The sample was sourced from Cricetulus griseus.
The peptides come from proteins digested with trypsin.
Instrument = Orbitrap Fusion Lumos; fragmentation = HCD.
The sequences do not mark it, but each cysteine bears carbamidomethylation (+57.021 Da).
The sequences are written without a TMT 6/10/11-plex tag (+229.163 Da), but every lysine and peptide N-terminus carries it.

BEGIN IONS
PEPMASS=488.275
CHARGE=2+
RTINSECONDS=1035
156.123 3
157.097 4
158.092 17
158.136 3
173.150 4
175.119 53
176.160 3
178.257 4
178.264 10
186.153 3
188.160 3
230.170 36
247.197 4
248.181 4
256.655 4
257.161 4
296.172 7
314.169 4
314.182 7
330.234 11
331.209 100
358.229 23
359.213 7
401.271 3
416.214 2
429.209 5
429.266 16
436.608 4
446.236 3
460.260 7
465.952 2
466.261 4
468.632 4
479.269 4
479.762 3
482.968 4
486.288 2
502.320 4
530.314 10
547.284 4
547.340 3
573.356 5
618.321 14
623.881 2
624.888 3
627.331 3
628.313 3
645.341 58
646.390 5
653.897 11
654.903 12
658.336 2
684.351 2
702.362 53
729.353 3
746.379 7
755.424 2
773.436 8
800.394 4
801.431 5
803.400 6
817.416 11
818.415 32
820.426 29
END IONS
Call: QATDGVR - confident, 99%
Chemical formula: C37[13C]4H71N12[15N]O14; Theoretical neutral mass: 974.5348 Da; Bonds covered: 6 of 6; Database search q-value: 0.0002; Source protein: Osteoclast-stimulating factor 1 (Ostf1, G3ICW1); Protein's organism: Cricetulus griseus; Order taken from the database: none
Annotated peaks:
157.10 → GV internal
158.09 → y1-NH3
175.12 → y1
230.17 → cleaved tag
257.16 → y2-NH3
314.18 → y3-NH3
330.23 → a1
331.21 → y3
358.23 → b1
401.27 → a2
429.21 → y4-NH3
429.27 → b2
446.24 → y4
479.27 → prec-H2O^2+
479.76 → prec-NH3^2+
502.32 → a3
530.31 → b3
547.28 → y5
618.32 → y6
627.33 → b4-H2O
628.31 → b4-NH3
645.34 → b4
684.35 → b5-H2O
702.36 → b5
773.44 → a6
801.43 → b6